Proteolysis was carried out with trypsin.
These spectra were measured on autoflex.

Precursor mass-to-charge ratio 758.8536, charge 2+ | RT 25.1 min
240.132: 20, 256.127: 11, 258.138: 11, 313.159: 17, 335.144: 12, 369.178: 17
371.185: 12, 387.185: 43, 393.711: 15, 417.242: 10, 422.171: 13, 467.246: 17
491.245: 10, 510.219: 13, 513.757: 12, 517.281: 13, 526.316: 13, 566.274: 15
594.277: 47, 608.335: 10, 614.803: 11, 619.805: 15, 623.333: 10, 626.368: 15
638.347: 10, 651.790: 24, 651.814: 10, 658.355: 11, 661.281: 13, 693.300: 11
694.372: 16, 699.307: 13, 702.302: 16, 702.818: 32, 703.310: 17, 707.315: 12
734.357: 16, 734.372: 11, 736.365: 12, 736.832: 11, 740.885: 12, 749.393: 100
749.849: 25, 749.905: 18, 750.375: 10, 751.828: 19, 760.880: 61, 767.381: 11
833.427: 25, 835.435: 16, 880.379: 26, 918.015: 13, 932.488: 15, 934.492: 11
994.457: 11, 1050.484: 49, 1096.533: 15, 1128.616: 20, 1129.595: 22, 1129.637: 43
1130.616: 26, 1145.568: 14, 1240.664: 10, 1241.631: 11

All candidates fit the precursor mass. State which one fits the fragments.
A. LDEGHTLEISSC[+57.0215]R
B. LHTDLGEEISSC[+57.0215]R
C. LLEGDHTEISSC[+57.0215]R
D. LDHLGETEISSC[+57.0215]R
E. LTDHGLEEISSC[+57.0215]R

Option E: LTDHGLEEISSC[+57.0215]R. Compare the matched b and y ions: 2 for A, 4 for B, 2 for C, 2 for D and 6 for E.

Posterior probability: 0.99
Peaks accounted for: 335.144 = y2, 594.277 = y10++, 651.790 = y11++, 693.300 = y12-H2O++, 702.302 = y12++, 749.849 = prec-H2O++, 880.379 = y7, 1050.484 = y9
Another precursor seems to contribute: EKEPVVVETVEEK (2+, m/z 757.90): 387.185 = b3, 734.357 = y6, 833.427 = y7, 932.488 = y8, 1128.616 = y10